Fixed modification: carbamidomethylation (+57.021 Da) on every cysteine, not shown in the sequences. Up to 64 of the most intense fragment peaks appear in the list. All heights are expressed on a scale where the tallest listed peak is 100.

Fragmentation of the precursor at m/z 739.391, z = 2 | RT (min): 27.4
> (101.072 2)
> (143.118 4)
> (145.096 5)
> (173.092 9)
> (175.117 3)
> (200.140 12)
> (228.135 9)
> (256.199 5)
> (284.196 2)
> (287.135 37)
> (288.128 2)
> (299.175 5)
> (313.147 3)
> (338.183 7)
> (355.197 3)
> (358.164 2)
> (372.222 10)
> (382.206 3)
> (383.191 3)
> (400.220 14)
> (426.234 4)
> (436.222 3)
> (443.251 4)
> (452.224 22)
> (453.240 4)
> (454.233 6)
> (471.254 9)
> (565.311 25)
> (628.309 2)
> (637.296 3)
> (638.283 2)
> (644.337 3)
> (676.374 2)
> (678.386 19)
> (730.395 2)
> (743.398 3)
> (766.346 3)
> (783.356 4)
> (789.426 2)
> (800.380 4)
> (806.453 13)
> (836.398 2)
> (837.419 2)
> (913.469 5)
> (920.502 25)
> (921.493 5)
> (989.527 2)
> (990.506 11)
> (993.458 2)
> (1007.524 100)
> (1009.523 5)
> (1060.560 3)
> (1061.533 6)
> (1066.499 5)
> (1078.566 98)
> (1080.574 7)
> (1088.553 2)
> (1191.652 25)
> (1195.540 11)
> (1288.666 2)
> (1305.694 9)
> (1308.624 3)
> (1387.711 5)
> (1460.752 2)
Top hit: TANLASNQIINYR
Conf.: very high
Chemical formula: C63H104N20O21
Calculated monoisotopic mass: 1476.7685 Da
Explained intensity: 84%
Backbone bonds with an ion: 11 of 12
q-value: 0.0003
Taxon: Cucumis melo
Observed mass: 1476.767 Da
Stretches of unproven order: T1-A2
Matched peaks: 101.072 = Imm-Q, 145.096 = a2+, 173.092 = b2+, 175.117 = y1+, 200.140 = int. NL-CO, 228.135 = int. NL, 287.135 = b3+, 338.183 = y2+, 372.222 = a4+, 382.206 = b4-H2O+, 383.191 = b4-NH3+, 400.220 = b4+, 452.224 = y3+, 453.240 = b5-H2O+, 454.233 = b5-NH3+, 471.254 = b5+, 565.311 = y4+, 644.337 = y11-H2O++, 678.386 = y5+, 730.395 = prec-H2O++, 783.356 = b8-NH3+, 789.426 = y6-NH3+, 800.380 = b8+, 806.453 = y6+, 913.469 = b9+, 920.502 = y7+, 989.527 = y8-H2O+, 990.506 = y8-NH3+, 1007.524 = y8+, 1009.523 = b10-NH3+, 1060.560 = y9-H2O+, 1061.533 = y9-NH3+, 1078.566 = y9+, 1191.652 = y10+, 1288.666 = y11-NH3+, 1305.694 = y11+

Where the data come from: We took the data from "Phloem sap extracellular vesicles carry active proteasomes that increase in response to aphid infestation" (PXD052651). The sample is from Cucumis melo var. momordica. The study characterises the proteome of extracellular vesicles isolated from melon phloem sap and asks how it changes in response to aphid infestation. Vesicle samples from aphid-infested and non-infested plants were analysed; each run holds two pooled samples, with two runs per condition. The digest was prepared with trypsin. Instrument = TripleTOF 5600.